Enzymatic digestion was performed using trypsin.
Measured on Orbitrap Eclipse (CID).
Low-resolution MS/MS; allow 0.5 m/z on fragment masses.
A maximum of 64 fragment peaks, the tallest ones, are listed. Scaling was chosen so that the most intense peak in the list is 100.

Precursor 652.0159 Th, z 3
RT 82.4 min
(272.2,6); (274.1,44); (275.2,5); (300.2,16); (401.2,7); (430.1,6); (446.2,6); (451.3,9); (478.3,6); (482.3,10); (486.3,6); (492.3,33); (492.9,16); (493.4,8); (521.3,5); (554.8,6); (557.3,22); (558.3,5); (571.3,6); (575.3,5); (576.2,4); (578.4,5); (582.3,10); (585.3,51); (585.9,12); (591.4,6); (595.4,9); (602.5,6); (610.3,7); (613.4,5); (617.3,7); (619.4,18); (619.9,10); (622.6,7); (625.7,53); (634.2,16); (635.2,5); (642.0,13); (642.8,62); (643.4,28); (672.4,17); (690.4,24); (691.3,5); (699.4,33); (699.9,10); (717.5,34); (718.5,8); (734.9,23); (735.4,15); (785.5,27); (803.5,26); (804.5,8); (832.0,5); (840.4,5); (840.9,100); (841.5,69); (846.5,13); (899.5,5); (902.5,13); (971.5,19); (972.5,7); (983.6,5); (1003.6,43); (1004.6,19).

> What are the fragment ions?
274.1: y2 +VR, 557.3: y5 +APD, 672.4: y6 +D, 785.5: y7 +L, 971.5: y8 +W, 554.8: y9++ +H, 619.4: y10++ +E, 602.5: b3 +[TMTpro]-ALI, 717.5: b4 +D, 846.5: b5 +E, 983.6: b6 +H, 492.3: b6++, 585.3: b7++ +W, 642.0: b8++ +L, 699.4: b9++ +D, 734.9: b10++ +A, 840.9: b12++ +PD, 690.4: b9-H2O++, 832.0: b12-H2O++, 558.3: y5 isotope, 718.5: b4 isotope, 972.5: y8 isotope

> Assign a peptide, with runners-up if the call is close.
[TMTpro]-ALIDEHWLDAPDVR
Probability correct: 99%

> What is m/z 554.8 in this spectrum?
m/z 554.8 is labelled y9++, which refers to the last 9 residues (HWLDAPDVR), charge 2+.

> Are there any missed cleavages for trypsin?
Missed sites: 0.